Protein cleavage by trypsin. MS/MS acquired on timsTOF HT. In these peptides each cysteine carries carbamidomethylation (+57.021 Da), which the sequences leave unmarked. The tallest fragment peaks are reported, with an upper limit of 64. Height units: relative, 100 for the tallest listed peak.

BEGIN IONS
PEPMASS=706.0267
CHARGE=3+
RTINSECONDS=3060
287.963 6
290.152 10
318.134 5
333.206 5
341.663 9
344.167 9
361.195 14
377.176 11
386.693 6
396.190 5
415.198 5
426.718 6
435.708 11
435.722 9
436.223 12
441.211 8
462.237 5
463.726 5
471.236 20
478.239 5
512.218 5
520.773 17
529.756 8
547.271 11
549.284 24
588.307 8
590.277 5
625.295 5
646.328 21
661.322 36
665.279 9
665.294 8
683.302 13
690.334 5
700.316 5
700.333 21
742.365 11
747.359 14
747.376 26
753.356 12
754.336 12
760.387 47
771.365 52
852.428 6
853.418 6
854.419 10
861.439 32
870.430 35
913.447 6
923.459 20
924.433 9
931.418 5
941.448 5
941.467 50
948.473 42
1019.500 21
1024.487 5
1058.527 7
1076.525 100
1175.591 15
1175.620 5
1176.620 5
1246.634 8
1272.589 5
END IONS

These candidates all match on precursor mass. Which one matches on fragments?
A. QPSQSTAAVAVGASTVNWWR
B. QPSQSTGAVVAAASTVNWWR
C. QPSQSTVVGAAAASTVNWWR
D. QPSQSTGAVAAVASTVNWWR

Which one? A, QPSQSTAAVAVGASTVNWWR. Totals of matched b and y ions: 16 for A, 8 for B, 8 for C and 8 for D.

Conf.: 0.99
Ion assignments:
y2: 361.195
y3: 547.271
y4: 661.322
y5: 760.387
y6: 861.439
y7: 948.473
y8: 1019.500
y9: 1076.525
y10: 1175.591
y10^2: 588.307
y11: 1246.634
b4: 441.211
b7: 700.333
b8: 771.365
b9: 870.430
b10: 941.467
y2-17: 344.167
y9-18: 1058.527
y9-18^2: 529.756
b7-17: 683.302
b8-18: 753.356
b8-17: 754.336
b9-18: 852.428
b9-17: 853.418
b10-18: 923.459
b10-17: 924.433